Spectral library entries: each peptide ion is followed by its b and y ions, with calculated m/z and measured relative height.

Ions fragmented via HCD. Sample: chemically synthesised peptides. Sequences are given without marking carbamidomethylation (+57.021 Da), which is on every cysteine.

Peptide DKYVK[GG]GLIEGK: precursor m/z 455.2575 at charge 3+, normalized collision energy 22
616.366 (999) (y6)
429.756 (909) (y7^2+)
446.261 (839) (y4)
506.261 (639) (b4)
374.703 (370) (b5^2+)
333.177 (220) (y3)
204.134 (200) (y2)
560.822 (200) (y9^2+)
459.756 (190) (b7^2+)
559.345 (180) (y5)
244.129 (140) (b2)
479.290 (120) (y8^2+)
407.193 (110) (b3)
918.504 (80) (b7)
805.420 (70) (b6)
280.176 (50) (y5^2+)
748.399 (50) (b5)
223.634 (40) (y4^2+)
516.298 (40) (b8^2+)
858.504 (40) (y7)
147.113 (30) (y1)
403.214 (30) (b6^2+)
580.819 (20) (b9^2+)
624.869 (20) (y10^2+)
308.687 (10) (y6^2+)

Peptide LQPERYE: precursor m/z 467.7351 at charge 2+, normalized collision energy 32
693.320 (999) (y5)
347.164 (130) (y5^2+)
242.150 (110) (b2)
467.225 (80) (y3)
596.267 (60) (y4)

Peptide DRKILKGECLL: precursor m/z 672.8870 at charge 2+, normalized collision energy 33
607.340 (999) (b10^2+)
550.798 (869) (b9^2+)
754.493 (689) (b6)
626.398 (420) (b5)
940.557 (360) (b8)
615.374 (330) (y10^2+)
513.314 (320) (b4)
470.782 (260) (b8^2+)
719.376 (200) (y6)
245.186 (190) (y2)
400.230 (180) (b3)
377.750 (170) (b6^2+)
272.135 (150) (b2)
405.217 (140) (y3)
132.102 (130) (y1)
811.515 (130) (b7)
832.460 (60) (y7)
1073.639 (60) (y9)
406.261 (50) (b7^2+)

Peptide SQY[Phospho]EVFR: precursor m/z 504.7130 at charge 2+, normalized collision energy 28
793.328 (999) (y5)
216.098 (260) (b2)
322.187 (230) (y2)
550.298 (200) (y4)
421.256 (150) (y3)
175.119 (130) (y1)
459.128 (70) (b3)
461.197 (70) (y6^2+)
588.170 (40) (b4)
921.387 (10) (y6)

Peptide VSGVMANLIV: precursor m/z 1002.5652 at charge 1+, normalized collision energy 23
772.402 (999) (b8)
885.486 (969) (b9)
659.318 (180) (b7)
545.275 (140) (b6)
660.375 (60) (y6)
474.238 (50) (b5)
231.170 (20) (y2)
343.198 (20) (b4)
529.334 (20) (y5)
816.465 (20) (y8)

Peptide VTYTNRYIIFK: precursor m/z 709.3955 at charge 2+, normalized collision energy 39
147.113 (999) (y1)
294.181 (759) (y2)
1011.526 (709) (b8)
898.442 (659) (b7)
735.378 (549) (b6)
1217.668 (460) (y9)
201.123 (320) (b2)
1054.604 (320) (y8)
1124.610 (320) (b9)
1318.715 (220) (y10)
407.265 (130) (y3)
659.861 (90) (y10^2+)
953.557 (80) (y7)
449.725 (60) (b7^2+)
465.234 (60) (b4)
520.349 (60) (y4)

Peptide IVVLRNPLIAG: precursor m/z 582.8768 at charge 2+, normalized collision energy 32
905.593 (999) (b8)
695.456 (629) (b6)
952.594 (470) (y9)
213.160 (360) (b2)
396.758 (270) (b7^2+)
1018.677 (260) (b9)
147.076 (150) (y2)
348.232 (140) (b6^2+)
853.525 (130) (y8)
453.300 (100) (b8^2+)
792.509 (100) (b7)
260.160 (70) (y3)
581.413 (70) (b5)
740.441 (60) (y7)
312.228 (50) (b3)
1051.662 (30) (y10)

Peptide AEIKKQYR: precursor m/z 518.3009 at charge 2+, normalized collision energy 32
594.336 (999) (y4)
722.431 (829) (y5)
418.261 (569) (y6^2+)
201.087 (430) (b2)
175.119 (410) (y1)
466.241 (370) (y3)
835.515 (370) (y6)
361.719 (290) (y5^2+)
338.182 (120) (y2)
482.782 (110) (y7^2+)
314.171 (40) (b3)
698.420 (40) (b6)

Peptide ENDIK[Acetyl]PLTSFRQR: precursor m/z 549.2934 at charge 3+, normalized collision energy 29
502.785 (999) (y8^2+)
587.838 (599) (y9^2+)
701.894 (200) (y11^2+)
644.380 (160) (y10^2+)
359.120 (30) (b3)
758.915 (30) (y12^2+)
244.093 (20) (b2)
397.717 (20) (y6^2+)
454.259 (20) (y7^2+)
175.119 (10) (y1)
347.193 (10) (y5^2+)

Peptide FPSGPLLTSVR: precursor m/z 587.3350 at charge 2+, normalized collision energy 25
513.801 (999) (y10^2+)
929.541 (470) (y9)
842.509 (190) (y8)
785.488 (170) (y7)
245.128 (150) (b2)
462.267 (110) (y4)
332.160 (70) (b3)
389.182 (70) (b4)
393.248 (70) (y7^2+)
575.351 (60) (y5)
1026.594 (60) (y10)
175.119 (30) (y1)
712.403 (30) (b7)
361.219 (20) (y3)
421.758 (20) (y8^2+)
465.274 (20) (y9^2+)
599.319 (20) (b6)
688.435 (20) (y6)

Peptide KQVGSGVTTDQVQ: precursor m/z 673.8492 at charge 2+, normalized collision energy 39
147.076 (999) (y1)
246.145 (300) (y2)
656.373 (300) (b7)
973.495 (160) (b10)
356.229 (140) (b3)
757.420 (130) (b8)
557.304 (120) (b6)
1101.553 (100) (b11)
257.161 (70) (b2)
500.283 (70) (b5)
858.468 (60) (b9)
413.251 (50) (b4)
379.214 (40) (b8^2+)
374.203 (20) (y3)
487.251 (20) (b10^2+)
1200.622 (10) (b12)

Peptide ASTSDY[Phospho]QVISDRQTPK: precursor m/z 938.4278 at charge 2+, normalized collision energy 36
831.432 (999) (y7)
944.516 (789) (y8)
244.166 (609) (y2)
1043.584 (450) (y9)
629.373 (410) (y5)
1171.643 (240) (y10)
744.400 (170) (y6)
147.113 (140) (y1)
707.840 (110) (y11^2+)
808.869 (110) (y13^2+)
833.271 (110) (b7)
345.213 (90) (y3)
462.183 (80) (b5)
932.340 (80) (b8)
1414.673 (80) (y11)
859.393 (60) (y14^2+)
1616.732 (60) (y13)
765.353 (40) (y12^2+)
159.076 (30) (b2)
902.909 (30) (y15^2+)
260.124 (20) (b3)
586.325 (20) (y10^2+)
705.213 (20) (b6)

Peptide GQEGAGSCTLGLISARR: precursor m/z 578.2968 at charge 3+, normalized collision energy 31
774.402 (999) (y15^2+)
709.880 (989) (y14^2+)
645.851 (649) (y12^2+)
186.087 (400) (b2)
681.370 (230) (y13^2+)
617.340 (130) (y11^2+)
573.824 (110) (y10^2+)
175.119 (80) (y1)
315.130 (70) (b3)
493.809 (50) (y9^2+)
386.743 (20) (y7^2+)
443.285 (20) (y8^2+)
489.289 (10) (y4)